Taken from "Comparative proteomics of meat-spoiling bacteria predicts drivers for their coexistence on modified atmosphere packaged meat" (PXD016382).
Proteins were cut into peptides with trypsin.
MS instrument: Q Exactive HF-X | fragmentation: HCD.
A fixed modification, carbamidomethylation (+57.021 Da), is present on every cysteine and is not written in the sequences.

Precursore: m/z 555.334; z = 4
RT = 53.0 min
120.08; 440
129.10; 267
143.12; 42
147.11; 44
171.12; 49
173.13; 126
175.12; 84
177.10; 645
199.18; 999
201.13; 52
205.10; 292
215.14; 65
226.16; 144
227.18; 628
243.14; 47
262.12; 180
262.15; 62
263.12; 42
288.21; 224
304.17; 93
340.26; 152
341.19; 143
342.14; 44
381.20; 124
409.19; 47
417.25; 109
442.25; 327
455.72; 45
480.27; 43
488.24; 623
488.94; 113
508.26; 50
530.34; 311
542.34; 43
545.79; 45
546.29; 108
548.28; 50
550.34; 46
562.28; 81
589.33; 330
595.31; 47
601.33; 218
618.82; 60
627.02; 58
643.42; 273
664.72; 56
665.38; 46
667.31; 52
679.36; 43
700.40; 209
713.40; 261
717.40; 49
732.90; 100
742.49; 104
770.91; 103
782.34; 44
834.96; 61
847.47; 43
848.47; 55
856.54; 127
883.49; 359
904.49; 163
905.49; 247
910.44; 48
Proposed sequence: ILLLPKDPNDDKNVIIEIR
ID confidence: 0.99
Other contenders: -
PTMs: none; Monoisotopic mass: 2217.2733 Da; Explained intensity: 47%; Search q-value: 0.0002; From protein: Peptide chain release factor 1 (prfA, A0A1D2KDG6); Location: 97-115; Protein's organism: Brochothrix thermosphacta; Neutral mass: 2217.307 Da
Fragment ions:
- y1, 175.12
- a2, 199.18
- internal IE-CO, 215.14
- internal PK, 226.16
- b2, 227.18
- internal IE, 243.14
- y2, 288.21
- b3, 340.26
- internal PKD, 341.19
- y3, 417.25
- y4, 530.34
- y9(2+), 550.34
- y15(3+), 589.33
- y16(3+), 627.02
- y5, 643.42
- y17(3+), 664.72
- internal PKDPND, 667.31
- y12(2+), 713.40
- y6, 742.49
- y13(2+), 770.91
- y14(2+), 834.96
- y7, 856.54
- y15(2+), 883.49
Probably co-isolated: GFGFVIPEDK [z=2] - y1 147.11, b2 205.10, b3 262.12, y2 262.15, b4 409.19, y4 488.24, b5 508.26, y5 601.33, y6 700.40, y7 847.47, y8 904.49